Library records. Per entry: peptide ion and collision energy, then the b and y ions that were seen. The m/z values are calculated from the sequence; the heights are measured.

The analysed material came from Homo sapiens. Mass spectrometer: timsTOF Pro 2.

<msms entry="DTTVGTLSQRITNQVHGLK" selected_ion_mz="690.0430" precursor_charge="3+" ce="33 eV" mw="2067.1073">
<mz>318.130 454.277 553.346 575.267 681.404 688.351 690.889 694.362 747.431 775.383 795.447 797.955 826.466 876.000 876.455 896.495 926.524 1273.675</mz>
<intensity>159 240 452 231 303 327 918 67 43 418 312 558 1000 827 385 380 336 332</intensity>
<assignment>"b3" "y4" "y5" "b6" "y6" "b7" "y12^2" "b13^2" "y13^2" "b8" "y7" "y14^2" "y15^2" "y16^2" "b16^2" "y8" "y17^2" "b12"</assignment>
</msms>

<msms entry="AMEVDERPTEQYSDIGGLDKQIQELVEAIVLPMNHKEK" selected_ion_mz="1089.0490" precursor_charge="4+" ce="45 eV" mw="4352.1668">
<mz>498.768 541.309 640.363 810.961 883.445 911.402 939.511 996.454 996.530 1095.598 1158.510 1182.045 1208.682 1302.616 1367.137 1408.762 1449.631 1473.214 1536.663</mz>
<intensity>729 365 508 785 1000 122 625 867 403 409 232 646 580 116 707 348 260 387 376</intensity>
<assignment>"y8^2" "y4" "y11^2" "y14^2" "y7" "b16^2" "y16^2" "b18^2" "y8" "y9" "b10" "b21^2" "y10" "b23^2" "b24^2" "y12" "b12" "b26^2" "b13"</assignment>
</msms>

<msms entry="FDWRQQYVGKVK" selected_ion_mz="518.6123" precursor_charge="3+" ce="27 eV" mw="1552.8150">
<mz>263.103 431.298 512.735 530.366 605.283 646.367 693.429 703.881 704.362 733.342 861.400 949.547 1024.464 1123.532</mz>
<intensity>589 1000 873 397 752 865 319 610 603 468 553 489 319 603</intensity>
<assignment>"b2" "y4" "b7^2" "y5" "b4" "y10^2" "y6" "y11^2" "b11^2" "b5" "b6" "y8" "b7" "b8"</assignment>
</msms>

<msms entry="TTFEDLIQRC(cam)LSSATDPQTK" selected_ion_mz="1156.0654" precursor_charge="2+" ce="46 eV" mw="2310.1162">
<mz>473.272 934.448 948.467 1207.562 1377.683</mz>
<intensity>687 530 723 1000 650</intensity>
<assignment>"y4" "y9" "b8" "y11" "b11"</assignment>
</msms>

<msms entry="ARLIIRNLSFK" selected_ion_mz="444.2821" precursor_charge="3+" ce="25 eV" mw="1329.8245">
<mz>294.181 341.230 362.253 419.275 454.314 475.817 519.333 592.867 608.340 764.441</mz>
<intensity>262 506 62 812 356 837 1000 844 619 569</intensity>
<assignment>"y2" "b3" "b6^2" "b7^2" "b4" "b8^2" "b9^2" "b10^2" "y5" "y6"</assignment>
</msms>